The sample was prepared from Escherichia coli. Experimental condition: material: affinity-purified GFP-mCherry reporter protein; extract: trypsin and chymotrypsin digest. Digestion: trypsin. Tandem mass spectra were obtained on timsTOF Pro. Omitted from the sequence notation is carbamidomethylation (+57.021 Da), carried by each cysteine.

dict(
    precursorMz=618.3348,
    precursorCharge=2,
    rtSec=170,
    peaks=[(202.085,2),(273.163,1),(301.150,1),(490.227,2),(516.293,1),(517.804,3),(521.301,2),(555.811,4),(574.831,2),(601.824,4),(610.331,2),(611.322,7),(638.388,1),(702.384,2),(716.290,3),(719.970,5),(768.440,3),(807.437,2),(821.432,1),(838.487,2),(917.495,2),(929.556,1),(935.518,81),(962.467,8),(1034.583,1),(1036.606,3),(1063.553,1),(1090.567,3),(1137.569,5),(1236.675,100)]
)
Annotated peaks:
| m/z | ion |
|---|---|
| 202.085 | b2 |
| 301.150 | b3 |
| 517.804 | y9^2+ |
| 638.388 | y5 |
| 702.384 | int(PAELKY) |
| 821.432 | y7-NH3 |
| 917.495 | y8-H2O |
| 935.518 | y8 |
| 1034.583 | y9 |
Proposed peptides:
1. SNVPAELKYSK - highly likely
Formula: C55H90N14O18
Mass error: -0.6 ppm
Matched intensity: 37%
Protein: Glycine cleavage system H protein (gcvH, P0A6U0)
Protein positions: 2-12
Species: Escherichia coli
Observed mass: 1234.655 Da
Stretches of unproven order: S1-N2, P4-E6, L7-K11